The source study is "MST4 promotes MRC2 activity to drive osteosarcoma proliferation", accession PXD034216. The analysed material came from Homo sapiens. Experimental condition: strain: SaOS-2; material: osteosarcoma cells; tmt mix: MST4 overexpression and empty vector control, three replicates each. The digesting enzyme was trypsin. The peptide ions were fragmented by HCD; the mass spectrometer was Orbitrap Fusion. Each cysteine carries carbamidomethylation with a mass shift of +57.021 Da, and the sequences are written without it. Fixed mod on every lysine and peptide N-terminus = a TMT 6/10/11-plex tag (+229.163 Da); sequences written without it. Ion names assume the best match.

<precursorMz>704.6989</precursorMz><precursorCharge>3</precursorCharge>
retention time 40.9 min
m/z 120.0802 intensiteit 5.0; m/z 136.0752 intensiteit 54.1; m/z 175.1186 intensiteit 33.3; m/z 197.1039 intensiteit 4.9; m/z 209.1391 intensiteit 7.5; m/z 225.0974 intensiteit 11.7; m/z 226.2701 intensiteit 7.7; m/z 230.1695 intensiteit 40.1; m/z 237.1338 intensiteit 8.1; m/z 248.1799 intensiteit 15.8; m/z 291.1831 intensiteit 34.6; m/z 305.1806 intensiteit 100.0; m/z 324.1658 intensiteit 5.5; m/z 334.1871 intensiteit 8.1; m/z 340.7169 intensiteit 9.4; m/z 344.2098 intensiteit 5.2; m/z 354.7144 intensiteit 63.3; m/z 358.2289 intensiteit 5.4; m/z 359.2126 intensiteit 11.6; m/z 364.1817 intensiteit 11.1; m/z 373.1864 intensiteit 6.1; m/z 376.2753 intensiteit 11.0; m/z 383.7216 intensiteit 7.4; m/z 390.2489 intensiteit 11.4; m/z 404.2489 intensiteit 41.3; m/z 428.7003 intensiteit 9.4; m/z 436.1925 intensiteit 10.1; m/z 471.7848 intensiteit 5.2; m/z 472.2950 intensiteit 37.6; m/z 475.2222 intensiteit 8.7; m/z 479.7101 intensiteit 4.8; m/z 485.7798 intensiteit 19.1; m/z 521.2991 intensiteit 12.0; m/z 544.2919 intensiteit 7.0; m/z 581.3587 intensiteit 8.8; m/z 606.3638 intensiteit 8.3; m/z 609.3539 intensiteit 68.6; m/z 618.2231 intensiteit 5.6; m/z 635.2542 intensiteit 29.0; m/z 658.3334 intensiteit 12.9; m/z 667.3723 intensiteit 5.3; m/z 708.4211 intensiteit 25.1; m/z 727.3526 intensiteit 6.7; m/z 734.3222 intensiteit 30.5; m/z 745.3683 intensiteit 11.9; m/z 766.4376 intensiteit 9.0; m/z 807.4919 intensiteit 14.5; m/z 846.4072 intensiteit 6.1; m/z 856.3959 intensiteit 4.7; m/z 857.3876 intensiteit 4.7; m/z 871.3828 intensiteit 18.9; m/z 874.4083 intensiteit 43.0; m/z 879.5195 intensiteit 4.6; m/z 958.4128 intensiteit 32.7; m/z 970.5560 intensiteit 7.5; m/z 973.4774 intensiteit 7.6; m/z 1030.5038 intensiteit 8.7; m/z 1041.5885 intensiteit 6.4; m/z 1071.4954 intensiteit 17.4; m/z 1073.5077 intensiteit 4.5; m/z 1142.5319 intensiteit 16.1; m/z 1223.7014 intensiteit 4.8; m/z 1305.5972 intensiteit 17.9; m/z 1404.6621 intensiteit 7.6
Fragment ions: 175.1186 is y1+ +R, 475.2222 is y4+ +GQD, 635.2542 is y5+ +C, 734.3222 is y6+ +V, 871.3828 is y7+ +H, 436.1925 is y7++, 958.4128 is y8+ +S, 479.7101 is y8++, 1071.4954 is y9+ +L, 1142.5319 is y10+ +A, 1305.5972 is y11+ +Y, 1404.6621 is y12+ +V, 359.2126 is b1+ +E, 472.2950 is b2+ +L, 609.3539 is b3+ +H, 305.1806 is b3++, 708.4211 is b4+ +V, 354.7144 is b4++, 807.4919 is b5+ +V, 404.2489 is b5++, 970.5560 is b6+ +Y, 485.7798 is b6++, 1041.5885 is b7+ +A, 521.2991 is b7++, 618.2231 is y5-NH3+, 1223.7014 is b9-H2O+, 581.3587 is a3+, 197.1039 is SH-CO internal, 209.1391 is HV-CO internal, 225.0974 is SH internal, 237.1338 is HV internal, 324.1658 is SHV internal, 136.0752 is imm(Y), 230.1695 is cleaved tag
Peptide candidates:
1) ELHVVYALSHVCGQDR [99%]
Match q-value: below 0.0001
Measured neutral mass: 2111.075 Da
Residues the ladder does not order: G13-D15